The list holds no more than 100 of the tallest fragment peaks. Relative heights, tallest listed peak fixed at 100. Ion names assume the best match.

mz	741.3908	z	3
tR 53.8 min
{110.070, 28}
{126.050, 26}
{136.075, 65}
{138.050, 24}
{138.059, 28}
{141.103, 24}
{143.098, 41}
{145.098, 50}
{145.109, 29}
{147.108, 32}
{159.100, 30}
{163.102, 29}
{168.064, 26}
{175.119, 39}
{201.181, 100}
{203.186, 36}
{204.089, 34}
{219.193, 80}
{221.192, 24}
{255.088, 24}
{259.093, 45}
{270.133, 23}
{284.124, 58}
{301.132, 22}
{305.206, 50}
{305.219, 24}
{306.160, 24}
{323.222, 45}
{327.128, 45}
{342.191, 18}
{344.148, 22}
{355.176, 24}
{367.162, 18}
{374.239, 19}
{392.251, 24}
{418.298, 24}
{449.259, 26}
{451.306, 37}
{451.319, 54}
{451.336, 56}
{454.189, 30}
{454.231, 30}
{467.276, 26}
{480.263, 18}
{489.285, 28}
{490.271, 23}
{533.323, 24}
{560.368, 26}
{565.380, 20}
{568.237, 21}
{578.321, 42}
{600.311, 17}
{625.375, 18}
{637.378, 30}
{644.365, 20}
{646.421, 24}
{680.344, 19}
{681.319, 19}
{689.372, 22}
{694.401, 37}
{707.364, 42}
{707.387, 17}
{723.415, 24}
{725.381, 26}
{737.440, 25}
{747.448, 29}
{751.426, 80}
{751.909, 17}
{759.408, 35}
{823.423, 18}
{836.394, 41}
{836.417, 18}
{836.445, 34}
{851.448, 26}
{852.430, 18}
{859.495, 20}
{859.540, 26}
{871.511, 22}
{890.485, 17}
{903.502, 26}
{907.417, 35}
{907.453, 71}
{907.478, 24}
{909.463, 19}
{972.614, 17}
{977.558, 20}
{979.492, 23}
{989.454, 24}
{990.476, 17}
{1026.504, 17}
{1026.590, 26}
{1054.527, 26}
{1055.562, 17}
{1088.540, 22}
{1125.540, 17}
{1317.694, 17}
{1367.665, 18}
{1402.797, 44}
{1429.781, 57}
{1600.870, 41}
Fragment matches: 451.319 = y1 +K[iTRAQ8plex]; 751.426 = y4 +GGW; 392.251 = b1 +[iTRAQ8plex]-S; 578.321 = b2 +W; 707.364 = b3 +E; 836.417 = b4 +E; 907.453 = b5 +A; 1054.527 = b6 +F; 1125.540 = b7 +A
Suggested sequence: [iTRAQ8plex]-SWEEAFAAAGFGGWK[iTRAQ8plex]
P(correct): 0.90
Lower-ranked matches: none close
Mods: an iTRAQ 8-plex tag on the N-terminus and an iTRAQ 8-plex tag on K15 | Theoretical neutral mass: 2221.1418 Da | Matched intensity: 12% | Cleavages seen: 9 of 14 | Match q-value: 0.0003 | Order not shown by the fragments: A8-F11, G12-W14

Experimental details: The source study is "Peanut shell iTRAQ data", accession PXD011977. The biological material was derived from Arachis hypogaea. Experimental condition: run type: fraction series; material: shell; extract: high-pH reversed-phase peptide fraction; itraq channels: mixed treatment conditions. The peptides come from proteins digested with trypsin. Instrument for these spectra: TripleTOF 5600.